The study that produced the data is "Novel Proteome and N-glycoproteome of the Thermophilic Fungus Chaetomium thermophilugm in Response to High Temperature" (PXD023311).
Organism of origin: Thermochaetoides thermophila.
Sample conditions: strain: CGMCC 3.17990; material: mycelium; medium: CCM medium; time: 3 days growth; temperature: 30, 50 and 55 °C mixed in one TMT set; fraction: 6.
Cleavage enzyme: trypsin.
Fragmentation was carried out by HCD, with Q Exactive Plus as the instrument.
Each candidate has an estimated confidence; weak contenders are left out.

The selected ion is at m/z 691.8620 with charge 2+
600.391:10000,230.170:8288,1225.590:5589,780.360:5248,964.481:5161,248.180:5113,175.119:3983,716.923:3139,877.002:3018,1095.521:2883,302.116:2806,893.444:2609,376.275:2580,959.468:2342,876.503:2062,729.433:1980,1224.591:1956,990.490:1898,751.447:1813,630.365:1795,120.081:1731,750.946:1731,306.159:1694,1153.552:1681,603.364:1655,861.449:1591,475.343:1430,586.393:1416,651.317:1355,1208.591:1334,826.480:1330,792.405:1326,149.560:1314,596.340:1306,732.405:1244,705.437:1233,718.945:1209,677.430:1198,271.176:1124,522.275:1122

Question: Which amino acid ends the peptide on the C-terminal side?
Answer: Arginine, written R.

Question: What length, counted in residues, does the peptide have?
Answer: 9 residues long.

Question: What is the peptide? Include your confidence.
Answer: [TMT6plex]-YEEEIAMLR
Probability correct: 0.99
Also possible: none found

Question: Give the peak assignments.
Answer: 230.170 is whole tag, 780.360 is b4, 964.481 is b6, 175.119 is y1, 1095.521 is b7, 893.444 is b5, 990.490 is y8, 603.364 is y5, 861.449 is y7, 651.317 is b3, 732.405 is y6, 271.176 is y2-17, 522.275 is b2